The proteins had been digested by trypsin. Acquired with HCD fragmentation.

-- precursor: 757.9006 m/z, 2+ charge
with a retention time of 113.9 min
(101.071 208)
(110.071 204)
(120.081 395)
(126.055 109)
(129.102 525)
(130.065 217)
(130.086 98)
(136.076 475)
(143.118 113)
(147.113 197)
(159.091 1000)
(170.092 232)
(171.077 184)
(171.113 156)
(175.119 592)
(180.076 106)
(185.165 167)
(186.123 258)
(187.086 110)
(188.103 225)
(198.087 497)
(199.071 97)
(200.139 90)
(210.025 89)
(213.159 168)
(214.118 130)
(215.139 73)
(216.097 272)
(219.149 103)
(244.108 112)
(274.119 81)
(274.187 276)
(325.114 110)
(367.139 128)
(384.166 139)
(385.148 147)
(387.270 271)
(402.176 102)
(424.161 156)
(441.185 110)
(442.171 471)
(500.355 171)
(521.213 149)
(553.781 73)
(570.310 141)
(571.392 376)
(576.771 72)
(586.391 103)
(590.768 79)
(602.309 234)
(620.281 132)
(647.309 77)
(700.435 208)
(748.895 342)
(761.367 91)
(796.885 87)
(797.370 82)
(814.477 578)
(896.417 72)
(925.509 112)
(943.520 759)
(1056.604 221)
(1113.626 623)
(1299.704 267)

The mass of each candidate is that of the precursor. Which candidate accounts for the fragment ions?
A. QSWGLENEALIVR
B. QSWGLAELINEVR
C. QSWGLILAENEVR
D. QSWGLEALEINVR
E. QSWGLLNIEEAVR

A fits best. Matched b and y ions stand at 13 for A, 8 for B, 8 for C, 9 for D and 8 for E.

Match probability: 99%
Fragment ions: a(1)+ 101.07, internal GL-CO 143.12, imm. W 159.09, internal GL 171.11, y(1)+ 175.12, internal IV-CO 185.17, a(2)+ 188.10, b(2)-H2O+ 198.09, b(2)-NH3+ 199.07, internal IV 213.16, b(2)+ 216.10, internal WG 244.11, internal SW 274.12, y(2)+ 274.19, b(3)-H2O+ 384.17, b(3)-NH3+ 385.15, y(3)+ 387.27, b(3)+ 402.18, b(4)-H2O+ 441.19, b(4)-NH3+ 442.17, y(4)+ 500.36, y(5)+ 571.39, y(6)+ 700.44, p-H2O++ 748.90, y(7)+ 814.48, y(8)-H2O+ 925.51, y(8)+ 943.52, y(9)+ 1056.60, y(10)+ 1113.63, y(11)+ 1299.70